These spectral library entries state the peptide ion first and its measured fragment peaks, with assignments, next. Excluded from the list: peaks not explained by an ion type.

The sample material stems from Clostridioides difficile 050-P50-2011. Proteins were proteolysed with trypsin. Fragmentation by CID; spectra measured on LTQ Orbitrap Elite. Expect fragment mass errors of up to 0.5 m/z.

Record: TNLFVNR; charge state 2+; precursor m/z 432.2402
649.42,21 [y5+ 13C]
648.44,94 [y5+]
576.42,1 [b5+ 13C]
575.30,8 [b5+]
558.32,5 [b5-NH3+]
536.33,19 [y4+ 13C]
535.35,100 [y4+]
477.36,2 [b4+ 13C]
476.24,17 [b4+]
460.35,4 [b4-NH3+ 13C]
459.27,16 [b4-NH3+]
423.52,67 [p-H2O++]
389.21,9 [y3+ 13C]
388.27,70 [y3+]
381.66,2 [y6++]
329.15,40 [b3+]
324.78,5 [y5++]
301.23,4 [a3+]
289.16,17 [y2+]
216.07,54 [b2+]
199.10,3 [b2-NH3+]
188.11,2 [a2+]
ID confidence: 99%

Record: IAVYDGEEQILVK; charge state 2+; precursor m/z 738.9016
1330.77,18 [b12+]
1292.74,19 [y11+]
1231.66,23 [b11+]
1194.62,32 [y10+ 13C]
1193.69,83 [y10+]
1118.68,23 [b10+]
1031.62,24 [y9+ 13C]
1030.62,91 [y9+]
916.69,20 [y8+ 13C]
915.57,53 [y8+]
858.57,19 [y7+]
729.57,54 [y6+]
647.06,100 [y11++]
597.56,33 [y10++]
562.32,19 [b5+]
ID confidence: 99%

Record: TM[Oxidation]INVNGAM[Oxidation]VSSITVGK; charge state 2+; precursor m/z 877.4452
1550.91,12 [b15+]
1533.73,15 [b15-NH3+]
1451.89,9 [b14+]
1351.71,10 [b13+ 13C]
1350.87,22 [b13+]
1279.71,10 [y13+ 13C]
1278.67,11 [y13+]
1180.73,34 [y12+ 13C]
1179.80,100 [y12+]
1065.60,31 [y11+]
1063.55,10 [b10+]
1046.54,18 [b10-NH3+]
1008.61,17 [y10+]
937.56,23 [y9+]
799.45,9 [b8-H2O+]
790.56,9 [y8+]
746.46,13 [b7+]
691.57,14 [y7+]
576.45,12 [b5+ 13C]
575.28,26 [b5+]
517.46,16 [y5+]
404.38,27 [y4+]
344.18,10 [b3-H2O+]
ID confidence: 99%

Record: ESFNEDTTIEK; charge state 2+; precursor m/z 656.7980
1148.55,10 [b10-H2O+]
950.55,19 [y8+ 13C]
949.50,26 [y8+]
932.50,13 [y8-NH3+]
836.51,15 [y7+ 13C]
835.47,60 [y7+]
817.42,7 [y7-H2O+]
805.44,20 [b7-H2O+]
707.47,26 [y6+ 13C]
706.42,100 [y6+]
704.28,7 [b6-H2O+]
647.77,18 [p-H2O++]
592.43,9 [y5+ 13C]
591.44,26 [y5+]
589.34,45 [b5-H2O+]
549.00,32 [y9++]
490.31,24 [y4+]
478.22,7 [b4+]
475.37,10 [y8++]
460.28,13 [b4-H2O+]
389.31,20 [y3+]
276.15,31 [y2+]
ID confidence: 99%

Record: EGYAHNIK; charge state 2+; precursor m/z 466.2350
511.33,2 [y4+]
457.35,100 [p-H2O++]
401.81,3 [y7++]
ID confidence: 99%